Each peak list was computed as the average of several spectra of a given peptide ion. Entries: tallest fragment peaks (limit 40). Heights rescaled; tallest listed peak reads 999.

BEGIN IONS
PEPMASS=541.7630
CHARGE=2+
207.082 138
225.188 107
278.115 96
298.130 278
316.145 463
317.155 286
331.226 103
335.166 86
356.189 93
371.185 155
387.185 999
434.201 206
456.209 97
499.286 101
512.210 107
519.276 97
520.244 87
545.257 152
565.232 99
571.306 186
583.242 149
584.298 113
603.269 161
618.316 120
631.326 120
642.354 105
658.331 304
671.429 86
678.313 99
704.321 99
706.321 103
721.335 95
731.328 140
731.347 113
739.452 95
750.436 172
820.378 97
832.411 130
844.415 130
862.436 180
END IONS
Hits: {"DSLAIASFGAM": "high, 99%"}
Monoisotopic mass: 1081.5114 Da; Bonds covered: 7 of 10; Residues whose order the peaks leave open: D1-L3, A10-M11
Annotated peaks: [(278.115, "y3"), (512.210, "y5"), (583.242, "y6"), (316.145, "b3"), (387.185, "b4"), (571.306, "b6"), (658.331, "b7"), (862.436, "b9"), (565.232, "y6-H2O"), (678.313, "y7-H2O"), (298.130, "b3-H2O"), (844.415, "b9-H2O")]

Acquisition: Derived from Zea mays. Frag. method: CID.